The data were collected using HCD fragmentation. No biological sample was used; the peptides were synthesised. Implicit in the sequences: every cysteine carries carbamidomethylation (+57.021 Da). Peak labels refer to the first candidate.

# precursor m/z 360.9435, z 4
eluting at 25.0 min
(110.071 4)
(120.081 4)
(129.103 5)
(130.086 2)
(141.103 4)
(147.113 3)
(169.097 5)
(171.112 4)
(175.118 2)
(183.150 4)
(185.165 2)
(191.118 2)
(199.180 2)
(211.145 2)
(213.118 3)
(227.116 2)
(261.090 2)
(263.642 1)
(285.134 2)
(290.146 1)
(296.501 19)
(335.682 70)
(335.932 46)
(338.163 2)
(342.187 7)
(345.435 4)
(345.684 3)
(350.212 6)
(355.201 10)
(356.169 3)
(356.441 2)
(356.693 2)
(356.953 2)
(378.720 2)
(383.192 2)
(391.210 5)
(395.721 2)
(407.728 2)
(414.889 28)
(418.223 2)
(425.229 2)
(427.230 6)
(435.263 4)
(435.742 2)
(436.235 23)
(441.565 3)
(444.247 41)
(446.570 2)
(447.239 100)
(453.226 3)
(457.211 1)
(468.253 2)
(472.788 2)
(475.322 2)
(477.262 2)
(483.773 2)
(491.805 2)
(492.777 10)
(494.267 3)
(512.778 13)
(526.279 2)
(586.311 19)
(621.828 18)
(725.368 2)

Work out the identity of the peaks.
175.118 y1 | 395.721 y6++ | 444.247 y7++ | 296.501 y7+++ | 512.778 y8++ | 342.187 y8+++ | 586.311 y9++ | 391.210 y9+++ | 621.828 y10++ | 414.889 y10+++ | 447.239 y11+++ | 335.682 y11++++ | 171.112 a2 | 356.441 p-H2O++++ | 141.103 internal PA-CO | 169.097 internal PA | 285.134 internal FH | 356.169 internal AFH | 453.226 internal PAFH | 110.071 imm H | 120.081 imm F | 335.932 y11++++ 13C | 356.693 p-H2O++++ 13C

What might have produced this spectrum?
TPAFHPQRMISR
Posterior probability: 0.99
Not ruled out: none